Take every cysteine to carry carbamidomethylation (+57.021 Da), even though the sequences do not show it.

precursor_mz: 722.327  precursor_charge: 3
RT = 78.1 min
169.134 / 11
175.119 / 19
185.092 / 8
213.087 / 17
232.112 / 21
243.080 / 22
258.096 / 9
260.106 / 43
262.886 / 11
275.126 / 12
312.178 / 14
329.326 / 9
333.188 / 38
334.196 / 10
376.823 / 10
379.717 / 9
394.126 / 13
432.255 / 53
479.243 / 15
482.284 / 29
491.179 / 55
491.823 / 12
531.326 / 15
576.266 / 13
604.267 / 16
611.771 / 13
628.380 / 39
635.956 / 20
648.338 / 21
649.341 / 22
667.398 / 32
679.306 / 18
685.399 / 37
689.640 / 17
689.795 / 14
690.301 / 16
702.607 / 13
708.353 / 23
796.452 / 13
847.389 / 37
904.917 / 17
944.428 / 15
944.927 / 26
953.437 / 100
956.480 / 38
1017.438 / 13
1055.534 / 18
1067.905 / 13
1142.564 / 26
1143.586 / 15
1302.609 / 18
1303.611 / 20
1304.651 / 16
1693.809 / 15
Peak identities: 175.119 (y1), 312.178 (y2), 482.284 (y4), 667.398 (y6), 334.196 (y6++), 796.452 (y7), 956.480 (y8), 1055.534 (y9), 1142.564 (y10), 1302.609 (y11), 708.353 (y12++), 1693.809 (y14), 847.389 (y14++), 904.917 (y15++), 953.437 (y16++), 635.956 (y16+++), 260.106 (b2), 944.428 (y16-H2O++), 944.927 (y16-NH3++), 232.112 (a2), 185.092 (int PD-CO), 213.087 (int PD), 394.126 (int DYD), 491.179 (int PDYD), 604.267 (int PDYDL), 1143.586 (y10 isotope), 1303.611 (y11 isotope)
Candidates:
  VCPDYDLCSVCEGKGLHR	firm, 99%
Modified residues: only the fixed ones
Formula: C89H141N27O30S3
Matched intensity: 58%
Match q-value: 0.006
Neutral mass: 2163.959 Da
Termini: one end was not made by the enzyme

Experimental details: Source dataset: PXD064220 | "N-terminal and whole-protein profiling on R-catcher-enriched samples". Source species: Homo sapiens. Experimental condition: material: cell line lysate, R-catcher-enriched proteins; treatment: R-catcher pull-down (N-terminal arginylation binder); extract: whole-protein tryptic digest, high-pH RPLC fractionated; fraction: high-pH fraction 02. Digestion of the proteins employed trypsin. The fragmentation method was HCD, and the measurements were made on Q Exactive.